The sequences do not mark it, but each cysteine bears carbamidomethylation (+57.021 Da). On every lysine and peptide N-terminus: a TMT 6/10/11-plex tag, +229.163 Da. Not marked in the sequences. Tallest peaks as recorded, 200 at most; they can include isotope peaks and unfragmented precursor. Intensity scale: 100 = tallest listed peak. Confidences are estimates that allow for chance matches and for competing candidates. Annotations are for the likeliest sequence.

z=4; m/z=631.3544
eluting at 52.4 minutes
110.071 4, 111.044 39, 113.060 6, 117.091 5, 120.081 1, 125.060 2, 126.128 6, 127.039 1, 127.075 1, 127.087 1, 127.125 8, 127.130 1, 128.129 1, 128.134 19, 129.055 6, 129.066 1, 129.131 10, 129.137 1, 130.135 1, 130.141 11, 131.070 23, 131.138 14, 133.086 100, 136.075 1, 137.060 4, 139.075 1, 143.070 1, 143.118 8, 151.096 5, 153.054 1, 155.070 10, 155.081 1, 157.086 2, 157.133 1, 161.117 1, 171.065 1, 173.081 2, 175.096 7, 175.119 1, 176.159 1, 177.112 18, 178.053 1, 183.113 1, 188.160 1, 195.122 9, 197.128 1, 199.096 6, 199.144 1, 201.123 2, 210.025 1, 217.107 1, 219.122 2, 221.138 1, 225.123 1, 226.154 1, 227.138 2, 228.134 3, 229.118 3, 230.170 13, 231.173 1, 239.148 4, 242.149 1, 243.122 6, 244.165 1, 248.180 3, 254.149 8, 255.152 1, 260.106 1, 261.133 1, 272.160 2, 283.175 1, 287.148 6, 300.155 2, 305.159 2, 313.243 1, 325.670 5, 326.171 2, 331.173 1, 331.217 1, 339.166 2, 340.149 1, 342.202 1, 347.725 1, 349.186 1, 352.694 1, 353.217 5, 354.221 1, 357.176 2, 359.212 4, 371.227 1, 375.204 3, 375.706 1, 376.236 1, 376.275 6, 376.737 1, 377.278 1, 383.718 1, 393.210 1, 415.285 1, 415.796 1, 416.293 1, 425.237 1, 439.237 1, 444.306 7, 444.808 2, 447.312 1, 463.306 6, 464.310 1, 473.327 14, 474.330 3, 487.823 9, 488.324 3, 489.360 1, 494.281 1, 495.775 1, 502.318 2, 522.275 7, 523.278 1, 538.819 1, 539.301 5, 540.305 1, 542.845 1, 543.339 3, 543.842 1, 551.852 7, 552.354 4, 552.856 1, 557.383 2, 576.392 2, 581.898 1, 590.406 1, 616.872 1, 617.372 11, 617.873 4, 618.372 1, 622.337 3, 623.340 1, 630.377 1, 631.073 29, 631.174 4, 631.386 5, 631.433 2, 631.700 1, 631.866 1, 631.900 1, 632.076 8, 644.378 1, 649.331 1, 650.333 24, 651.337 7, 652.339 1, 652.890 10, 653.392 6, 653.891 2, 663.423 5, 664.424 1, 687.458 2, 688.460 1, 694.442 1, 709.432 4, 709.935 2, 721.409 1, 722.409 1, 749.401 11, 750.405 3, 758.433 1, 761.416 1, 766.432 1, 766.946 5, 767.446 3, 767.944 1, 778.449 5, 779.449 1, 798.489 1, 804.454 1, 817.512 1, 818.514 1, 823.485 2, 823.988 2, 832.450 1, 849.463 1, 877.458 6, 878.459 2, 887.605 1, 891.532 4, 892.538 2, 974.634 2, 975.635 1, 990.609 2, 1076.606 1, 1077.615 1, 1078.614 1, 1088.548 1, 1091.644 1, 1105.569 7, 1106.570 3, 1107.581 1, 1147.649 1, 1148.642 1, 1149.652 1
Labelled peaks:
650.333	b3
128.134	reporter ion
473.327	y2
131.138	reporter ion
230.170	tag ion
749.401	b4
617.372	y7^2
130.141	reporter ion
129.131	reporter ion
652.890	y8^2
487.823	y5^2
127.125	reporter ion
651.337	b3+i
551.852	y6^2
522.275	b2
444.306	y4^2
1105.569	b7
877.458	b5
376.275	y1
126.128	reporter ion
653.392	y8^2+i
766.946	y10^2
617.873	y7^2+i
359.212	b1
709.432	y9^2
552.354	y6^2+i
1106.570	b7+i
767.446	y10^2+i
750.405	b4+i
543.339	y6-NH3^2
488.324	y5^2+i
474.330	y2+i
622.337	a3
878.459	b5+i
357.176	internal QLD
709.935	y9^2+i
444.808	y4^2+i
653.891	y8^2+2i
823.485	y11^2
823.988	y11^2+i
300.155	internal DIA
502.318	internal SGK
974.634	y5
721.409	a4
377.278	y1+i
618.372	y7^2+2i
542.845	y6-H2O^2
630.377	internal QSGK
523.278	b2+i
129.137	reporter ion
887.605	y4
130.135	reporter ion
644.378	y8-NH3^2
543.842	y6-NH3^2+i
767.944	y10^2+2i
652.339	b3+2i
623.340	a3+i
127.130	reporter ion
849.463	a5
415.796	y3^2
342.202	internal LDI
722.409	a4+i
494.281	a2
128.129	reporter ion
231.173	tag ion+i
552.856	y6^2+2i
758.433	y10-NH3^2
1107.581	b7+2i
136.075	Imm-Y
331.217	a1
1088.548	b7-NH3
975.635	y5+i
Rank 1: EYQVQLDIAMQSGKPK
Conf.: highly likely
Cleavages seen: 15 of 15
Observed mass: 2521.388 Da
Order taken from the database: none

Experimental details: Peptides were generated by digestion with trypsin.